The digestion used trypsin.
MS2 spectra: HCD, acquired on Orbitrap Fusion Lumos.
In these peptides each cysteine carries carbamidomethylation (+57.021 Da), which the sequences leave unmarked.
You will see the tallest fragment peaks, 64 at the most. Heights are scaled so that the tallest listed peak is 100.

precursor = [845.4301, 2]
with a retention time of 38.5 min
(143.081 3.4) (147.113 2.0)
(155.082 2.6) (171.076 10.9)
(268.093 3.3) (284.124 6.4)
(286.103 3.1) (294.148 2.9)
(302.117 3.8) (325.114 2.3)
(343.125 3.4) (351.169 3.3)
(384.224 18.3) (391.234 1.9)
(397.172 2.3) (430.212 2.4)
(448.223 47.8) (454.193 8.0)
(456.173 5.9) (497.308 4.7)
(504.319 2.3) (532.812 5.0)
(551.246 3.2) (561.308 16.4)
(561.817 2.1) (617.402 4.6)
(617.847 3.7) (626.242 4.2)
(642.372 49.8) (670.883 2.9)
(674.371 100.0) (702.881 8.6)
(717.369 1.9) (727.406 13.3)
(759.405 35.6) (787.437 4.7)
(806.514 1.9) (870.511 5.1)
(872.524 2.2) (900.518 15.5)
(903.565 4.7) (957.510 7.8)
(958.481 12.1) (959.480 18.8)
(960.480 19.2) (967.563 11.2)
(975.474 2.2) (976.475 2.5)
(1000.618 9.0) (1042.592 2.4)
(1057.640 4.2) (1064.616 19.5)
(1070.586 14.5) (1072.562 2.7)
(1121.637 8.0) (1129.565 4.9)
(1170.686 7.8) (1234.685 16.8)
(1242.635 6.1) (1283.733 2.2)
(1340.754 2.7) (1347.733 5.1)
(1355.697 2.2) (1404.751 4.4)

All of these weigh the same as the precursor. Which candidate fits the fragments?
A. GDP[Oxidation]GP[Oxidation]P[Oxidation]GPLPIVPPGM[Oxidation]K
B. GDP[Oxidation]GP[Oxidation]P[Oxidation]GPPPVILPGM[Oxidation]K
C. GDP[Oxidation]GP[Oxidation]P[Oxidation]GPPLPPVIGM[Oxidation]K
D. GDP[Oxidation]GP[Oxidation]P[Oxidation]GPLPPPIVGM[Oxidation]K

Final answer: B, GDP[Oxidation]GP[Oxidation]P[Oxidation]GPPPVILPGM[Oxidation]K.

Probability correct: 85%
Ions assigned: 147.113 y1, 294.148 y2, 351.169 y3, 448.223 y4, 561.308 y5, 870.511 y8, 967.563 y9, 1064.616 y10, 532.812 y10²⁺, 1121.637 y11, 1234.685 y12, 617.847 y12²⁺, 1347.733 y13, 674.371 y13²⁺, 1404.751 y14, 702.881 y14²⁺, 759.405 y15²⁺, 286.103 b3, 343.125 b4, 456.173 b5, 626.242 b7, 1242.635 b13, 384.224 y4-CH4SO, 430.212 y4-H2O, 497.308 y5-CH4SO, 806.514 y8-CH4SO, 903.565 y9-CH4SO, 1000.618 y10-CH4SO, 1057.640 y11-CH4SO, 1170.686 y12-CH4SO, 1283.733 y13-CH4SO, 642.372 y13-CH4SO²⁺, 1340.754 y14-CH4SO, 670.883 y14-CH4SO²⁺, 727.406 y15-CH4SO²⁺, 268.093 b3-H2O, 325.114 b4-H2O, 143.081 internal P[Oxidation]G-CO, 155.082 internal GP, 171.076 internal P[Oxidation]G, 284.124 internal P[Oxidation]GP[Oxidation], 302.117 internal PGM[Oxidation], 391.234 internal PPPV, 397.172 internal P[Oxidation]GP[Oxidation]P[Oxidation], 454.193 internal P[Oxidation]GP[Oxidation]P[Oxidation]G, 504.319 internal PPPVI, 551.246 internal P[Oxidation]GP[Oxidation]P[Oxidation]GP, 617.402 internal PPPVIL